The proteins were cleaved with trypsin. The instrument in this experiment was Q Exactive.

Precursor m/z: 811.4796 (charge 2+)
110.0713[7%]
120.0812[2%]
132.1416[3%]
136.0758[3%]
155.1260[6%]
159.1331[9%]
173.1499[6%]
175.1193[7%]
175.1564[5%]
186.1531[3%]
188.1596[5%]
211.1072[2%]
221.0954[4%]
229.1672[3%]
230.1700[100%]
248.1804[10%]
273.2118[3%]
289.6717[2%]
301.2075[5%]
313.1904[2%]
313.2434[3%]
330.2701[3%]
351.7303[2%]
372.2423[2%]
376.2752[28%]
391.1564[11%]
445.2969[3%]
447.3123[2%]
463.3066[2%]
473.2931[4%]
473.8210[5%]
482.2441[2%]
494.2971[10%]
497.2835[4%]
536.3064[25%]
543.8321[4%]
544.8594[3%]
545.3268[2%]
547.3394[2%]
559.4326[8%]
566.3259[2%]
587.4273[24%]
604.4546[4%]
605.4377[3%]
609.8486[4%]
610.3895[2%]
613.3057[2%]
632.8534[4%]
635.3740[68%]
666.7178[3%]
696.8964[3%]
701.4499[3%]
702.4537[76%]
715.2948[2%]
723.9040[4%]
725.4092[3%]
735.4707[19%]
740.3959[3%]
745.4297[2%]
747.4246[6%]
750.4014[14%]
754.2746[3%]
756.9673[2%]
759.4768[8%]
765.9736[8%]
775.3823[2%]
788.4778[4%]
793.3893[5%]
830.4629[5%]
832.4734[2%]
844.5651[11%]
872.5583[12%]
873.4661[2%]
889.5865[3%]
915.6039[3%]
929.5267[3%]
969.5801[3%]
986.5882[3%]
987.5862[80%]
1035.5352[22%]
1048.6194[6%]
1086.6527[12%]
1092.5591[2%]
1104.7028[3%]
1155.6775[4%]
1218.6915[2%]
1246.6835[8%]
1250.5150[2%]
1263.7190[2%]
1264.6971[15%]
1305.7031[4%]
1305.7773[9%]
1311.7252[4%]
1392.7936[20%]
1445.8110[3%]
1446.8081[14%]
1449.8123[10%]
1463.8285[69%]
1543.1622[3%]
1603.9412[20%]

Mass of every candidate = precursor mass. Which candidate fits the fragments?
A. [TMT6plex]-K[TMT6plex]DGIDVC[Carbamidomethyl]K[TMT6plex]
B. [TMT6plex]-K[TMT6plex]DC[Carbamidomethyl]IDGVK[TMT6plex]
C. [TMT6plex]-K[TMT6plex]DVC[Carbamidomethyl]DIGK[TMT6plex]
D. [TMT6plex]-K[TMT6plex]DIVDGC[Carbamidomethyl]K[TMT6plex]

A

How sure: 0.99
Peak labels:
intact tag 230.1700
y1 376.2752
b5^2 494.2971
y2 536.3064
b6^2 543.8321
a1 559.4326
b1 587.4273
y3 635.3740
b2 702.4537
y4 750.4014
b3 759.4768
a4 844.5651
b4 872.5583
b5-H2O 969.5801
b5 987.5862
y7 1035.5352
b6 1086.6527
a7 1218.6915
b7 1246.6835